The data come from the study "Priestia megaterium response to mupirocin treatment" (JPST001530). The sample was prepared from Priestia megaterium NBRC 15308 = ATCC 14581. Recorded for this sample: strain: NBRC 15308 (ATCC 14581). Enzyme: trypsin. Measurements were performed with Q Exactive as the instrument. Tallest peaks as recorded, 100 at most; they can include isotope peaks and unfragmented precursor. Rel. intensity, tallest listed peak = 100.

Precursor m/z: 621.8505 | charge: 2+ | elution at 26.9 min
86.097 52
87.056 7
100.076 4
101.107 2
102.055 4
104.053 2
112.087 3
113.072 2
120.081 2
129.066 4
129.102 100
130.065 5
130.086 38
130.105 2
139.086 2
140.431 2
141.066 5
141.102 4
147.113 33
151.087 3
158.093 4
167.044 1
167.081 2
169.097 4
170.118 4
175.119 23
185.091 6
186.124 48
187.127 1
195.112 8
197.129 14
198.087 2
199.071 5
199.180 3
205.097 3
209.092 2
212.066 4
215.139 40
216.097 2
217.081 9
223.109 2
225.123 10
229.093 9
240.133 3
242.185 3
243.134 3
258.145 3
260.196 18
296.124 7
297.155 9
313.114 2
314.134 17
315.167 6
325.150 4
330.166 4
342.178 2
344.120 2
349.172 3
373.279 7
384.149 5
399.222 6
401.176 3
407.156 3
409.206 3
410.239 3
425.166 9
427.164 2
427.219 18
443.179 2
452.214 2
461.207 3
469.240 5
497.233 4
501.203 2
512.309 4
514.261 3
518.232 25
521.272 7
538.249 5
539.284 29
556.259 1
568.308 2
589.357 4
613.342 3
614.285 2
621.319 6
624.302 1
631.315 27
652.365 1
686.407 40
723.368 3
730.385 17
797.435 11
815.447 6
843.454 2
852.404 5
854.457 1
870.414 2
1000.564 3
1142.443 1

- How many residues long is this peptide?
  Residues: 11.

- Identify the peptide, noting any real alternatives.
  ELGKEPSEIIK (prob. 99%)

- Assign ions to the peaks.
  147.113 y1 | 260.196 y2 | 373.279 y3 | 589.357 y5 | 686.407 y6 | 815.447 y7 | 1000.564 y9 | 243.134 b2 | 870.414 b8 | 129.102 y1-18 | 130.086 y1-17 | 242.185 y2-18 | 797.435 y7-18 | 399.222 y7-18(2+) | 225.123 b2-18 | 410.239 b4-18 | 539.284 b5-18 | 723.368 b7-18 | 852.404 b8-18 | 102.055 a1 | 215.139 a2 | 613.342 p-17(2+) | 296.124 EPS-18 internal | 297.155 GKE-18 internal | 314.134 EPS internal | 315.167 GKE internal | 330.166 SEI internal | 427.219 PSEI internal | 443.179 EPSE internal | 86.097 L/I immonium | 101.107 K immonium | 130.105 y1-18 iso1

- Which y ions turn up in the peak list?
  y1, y2, y3, y5, y6, y7 and y9.

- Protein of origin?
  Translation initiation factor IF-2 (infB, A0A0B6AWK9), residues 58 to 68.

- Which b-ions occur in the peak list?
  b2 and b8.

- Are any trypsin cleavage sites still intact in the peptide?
  Yes; the enzyme missed 1, after K4.